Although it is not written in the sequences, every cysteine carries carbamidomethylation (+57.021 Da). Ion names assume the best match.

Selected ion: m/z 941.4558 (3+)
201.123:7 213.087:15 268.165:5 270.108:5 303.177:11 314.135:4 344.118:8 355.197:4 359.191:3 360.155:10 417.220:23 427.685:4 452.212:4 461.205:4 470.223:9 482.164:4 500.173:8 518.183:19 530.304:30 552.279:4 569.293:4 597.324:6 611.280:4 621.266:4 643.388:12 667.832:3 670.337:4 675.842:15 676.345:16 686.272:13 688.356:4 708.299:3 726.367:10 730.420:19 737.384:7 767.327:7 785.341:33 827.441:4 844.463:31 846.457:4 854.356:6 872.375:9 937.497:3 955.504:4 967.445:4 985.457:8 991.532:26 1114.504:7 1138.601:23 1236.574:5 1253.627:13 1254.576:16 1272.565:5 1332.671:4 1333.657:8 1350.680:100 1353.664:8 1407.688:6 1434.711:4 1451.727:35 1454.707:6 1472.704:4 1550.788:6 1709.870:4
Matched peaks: 303.177 is y2 +QR, 417.220 is y3 +N, 530.304 is y4 +L, 643.388 is y5 +I, 730.420 is y6 +S, 844.463 is y7 +N, 991.532 is y8 +F, 1138.601 is y9 +F, 1253.627 is y10 +D, 1350.680 is y11 +P, 675.842 is y11^2, 1451.727 is y12 +T, 726.367 is y12^2, 1550.788 is y13 +V, 518.183 is b7, 686.272 is b9 +PA, 785.341 is b10 +V, 872.375 is b11 +S, 985.457 is b12 +L, 1114.504 is b13 +E, 1272.565 is b15 +GT, 827.441 is y7-17, 1332.671 is y11-18, 1333.657 is y11-17, 1434.711 is y12-17, 500.173 is b7-18, 767.327 is b10-18, 854.356 is b11-18, 967.445 is b12-18, 201.123 is int(SL), 213.087 is int(DP), 268.165 is int(PAV), 270.108 is int(GDP), 314.135 is int(TPD), 355.197 is int(PAVS), 359.191 is int(GTVT), 360.155 is int(PDF), 461.205 is int(TPDF), 597.324 is int(PAVSLE), 621.266 is int(PDFFN), 708.299 is int(PDFFNS), 676.345 is y11^2 isotope
Peptide: SSGGGGDPAVSLEGTVTPDFFNSILNQR [secure, 99%]
Modified residues: none
Calculated mass: 2821.3519 Da
Share of listed intensity explained: 83%
Cleavages seen: 18 of 27
Measured neutral mass: 2821.346 Da

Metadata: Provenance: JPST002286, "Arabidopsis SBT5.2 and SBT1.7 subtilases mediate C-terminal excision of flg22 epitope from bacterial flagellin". The sample: organism: Arabidopsis thaliana; strain: Columbia; material: native 2D gel piece of submerged culture medium; genotype: wild type; medium: B5 liquid medium with 1% sucrose; extract: in-gel Lys-C/trypsin digest. Enzyme used for proteolysis: trypsin. Acquisition: HCD on Q Exactive.